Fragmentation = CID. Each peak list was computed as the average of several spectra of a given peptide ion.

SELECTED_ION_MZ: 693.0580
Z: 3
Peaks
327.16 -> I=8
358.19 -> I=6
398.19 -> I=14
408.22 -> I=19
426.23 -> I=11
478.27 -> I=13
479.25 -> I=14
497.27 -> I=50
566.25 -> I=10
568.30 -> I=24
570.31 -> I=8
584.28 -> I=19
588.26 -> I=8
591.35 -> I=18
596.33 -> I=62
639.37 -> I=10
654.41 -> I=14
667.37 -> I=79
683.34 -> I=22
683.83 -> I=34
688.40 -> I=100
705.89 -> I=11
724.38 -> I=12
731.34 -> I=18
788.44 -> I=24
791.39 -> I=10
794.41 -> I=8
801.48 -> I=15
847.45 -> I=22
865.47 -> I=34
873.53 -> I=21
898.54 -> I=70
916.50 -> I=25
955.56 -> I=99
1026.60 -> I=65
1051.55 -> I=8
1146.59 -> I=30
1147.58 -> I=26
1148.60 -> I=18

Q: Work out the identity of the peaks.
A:
- 478.27: y4+
- 591.35: y5+ +I
- 688.40: y6+ +P
- 801.48: y7+ +L
- 898.54: y8+ +P
- 955.56: y9+ +G
- 1026.60: y10+ +A
- 705.89: y13++ +PTW
- 426.23: b5+
- 497.27: b6+ +A
- 596.33: b7+ +V
- 667.37: b8+ +A
- 865.47: b10+ +PT
- 408.22: b5-H2O+
- 479.25: b6-H2O+
- 847.45: b10-H2O+
- 639.37: a8+

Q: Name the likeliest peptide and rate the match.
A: PSAVAAVAPTWAGPLPIVFGR
How sure: 0.99

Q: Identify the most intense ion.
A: m/z 688.40 is y6+: the last 6 residues (PIVFGR), charge 1+.

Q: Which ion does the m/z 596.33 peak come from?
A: m/z 596.33 = b7+; the first 7 residues (PSAVAAV), charge 1+.

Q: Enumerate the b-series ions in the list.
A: b5, b6, b7, b8 and b10.

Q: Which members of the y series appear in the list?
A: y4, y5, y6, y7, y8, y9, y10 and y13.